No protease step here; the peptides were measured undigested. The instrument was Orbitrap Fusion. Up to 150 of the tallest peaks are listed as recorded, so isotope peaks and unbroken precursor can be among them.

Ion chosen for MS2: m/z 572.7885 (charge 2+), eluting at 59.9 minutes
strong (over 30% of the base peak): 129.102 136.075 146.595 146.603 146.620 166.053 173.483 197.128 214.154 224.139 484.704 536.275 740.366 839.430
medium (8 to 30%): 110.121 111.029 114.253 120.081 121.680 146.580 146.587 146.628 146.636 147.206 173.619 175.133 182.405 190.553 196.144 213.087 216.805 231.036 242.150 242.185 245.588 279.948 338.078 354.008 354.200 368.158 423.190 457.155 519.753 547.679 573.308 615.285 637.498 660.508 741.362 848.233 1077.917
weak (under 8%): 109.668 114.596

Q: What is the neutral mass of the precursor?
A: With 1.00728 as the proton mass, (m/z − 1.00728) × 2 = 1143.562 Da.

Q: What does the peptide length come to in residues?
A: The peptide has 9 residues.

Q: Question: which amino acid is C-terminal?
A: Residue: methionine (M).

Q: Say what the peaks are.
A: 166.05 -> y1; 423.19 -> y3; 536.28 -> y4; 740.37 -> y6; 242.15 -> b2; 839.43 -> y7-CH4SO; 224.14 -> b2-H2O; 214.15 -> a2; 368.16 -> int YGF; 120.08 -> imm. F; 136.08 -> imm. Y; 741.36 -> y6 iso1

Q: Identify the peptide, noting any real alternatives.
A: QLYGFLKEM(+15.99), probability 0.99